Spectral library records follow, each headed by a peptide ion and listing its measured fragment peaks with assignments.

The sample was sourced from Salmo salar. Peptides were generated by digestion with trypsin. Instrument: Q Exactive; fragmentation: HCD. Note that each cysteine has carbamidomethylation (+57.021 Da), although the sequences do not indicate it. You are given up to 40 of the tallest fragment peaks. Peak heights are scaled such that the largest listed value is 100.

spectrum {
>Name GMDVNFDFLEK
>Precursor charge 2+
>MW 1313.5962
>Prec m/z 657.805
m/e, Relative intensity, annotation
104.054, 2, M immonium
110.072, 3, 
113.071, 19, 
120.081, 15, F immonium
129.102, 5, y1-H2O+
130.087, 3, y1-NH3+
136.076, 4, 
147.112, 5, y1+
159.091, 7, 
161.074, 13, a2+
170.060, 3, 
175.119, 5, 
187.108, 8, 
189.069, 10, b2+
249.123, 5, 
258.146, 2, y2-H2O+
262.119, 2, 
272.070, 2, 
276.157, 3, y2+
277.119, 4, 
304.096, 12, b3+
375.170, 2, 
389.239, 3, y3+
535.217, 3, 
536.306, 3, y4+
574.740, 2, 
583.250, 15, 
584.245, 4, 
589.312, 100, 
596.255, 3, 
604.257, 5, 
605.259, 7, 
613.265, 18, 
626.273, 3, 
627.273, 3, 
635.274, 4, 
651.336, 3, y5+
795.382, 2, 
798.405, 2, y6+
912.449, 7, y7+
}
Reliability: 0.99